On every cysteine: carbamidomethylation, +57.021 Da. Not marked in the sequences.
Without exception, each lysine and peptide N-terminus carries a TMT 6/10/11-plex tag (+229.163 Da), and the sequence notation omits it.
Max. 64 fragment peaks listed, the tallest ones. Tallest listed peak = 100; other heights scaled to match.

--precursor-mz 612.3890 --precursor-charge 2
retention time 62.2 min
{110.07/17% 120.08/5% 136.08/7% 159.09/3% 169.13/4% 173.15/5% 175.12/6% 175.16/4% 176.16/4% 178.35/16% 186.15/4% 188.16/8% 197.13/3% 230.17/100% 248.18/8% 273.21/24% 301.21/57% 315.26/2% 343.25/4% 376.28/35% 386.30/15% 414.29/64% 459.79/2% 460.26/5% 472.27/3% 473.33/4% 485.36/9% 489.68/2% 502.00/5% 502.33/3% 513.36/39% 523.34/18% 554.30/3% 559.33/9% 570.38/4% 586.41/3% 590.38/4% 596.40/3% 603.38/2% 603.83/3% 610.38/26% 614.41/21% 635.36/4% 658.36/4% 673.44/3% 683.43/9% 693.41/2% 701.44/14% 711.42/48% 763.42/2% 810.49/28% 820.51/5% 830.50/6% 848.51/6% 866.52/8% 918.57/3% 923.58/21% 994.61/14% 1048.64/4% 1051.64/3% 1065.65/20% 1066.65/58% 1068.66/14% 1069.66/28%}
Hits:
* ALVTSFK, secure
Mods: only the fixed ones
Chemical formula: C52[13C]8H100N10[15N]2O14
Monoisotopic mass: 1222.7691 Da
Error: -4.6 ppm
Matched intensity: 65%
Cleavages seen: 6 of 6
Neutral mass: 1222.763 Da
Residues the ladder does not order: none
Peak annotations: 376.28 [y1] | 523.34 [y2] | 610.38 [y3] | 711.42 [y4] | 810.49 [y5] | 923.58 [y6] | 301.21 [b1] | 414.29 [b2] | 513.36 [b3] | 614.41 [b4] | 701.44 [b5] | 848.51 [b6] | 693.41 [y4-18] | 596.40 [b4-18] | 683.43 [b5-18] | 830.50 [b6-18] | 273.21 [a1] | 386.30 [a2] | 485.36 [a3] | 586.41 [a4] | 673.44 [a5] | 820.51 [a6] | 603.38 [p-18^2] | 120.08 [Imm-F] | 230.17 [whole tag]

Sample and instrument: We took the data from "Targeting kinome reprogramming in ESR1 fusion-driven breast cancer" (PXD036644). The study's record names Homo sapiens and Mus musculus. Cryo-pulverized tumors lysed in 8M urea, LysC/trypsin digested, TMT11 labelled, high-pH RP fractionated (96 to 25 fractions); Fe-NTA phosphopeptide enrichment; Easy-nLC 1200 with Orbitrap Fusion Lumos, HCD. Cleavage enzyme: trypsin. Fragmentation used: HCD.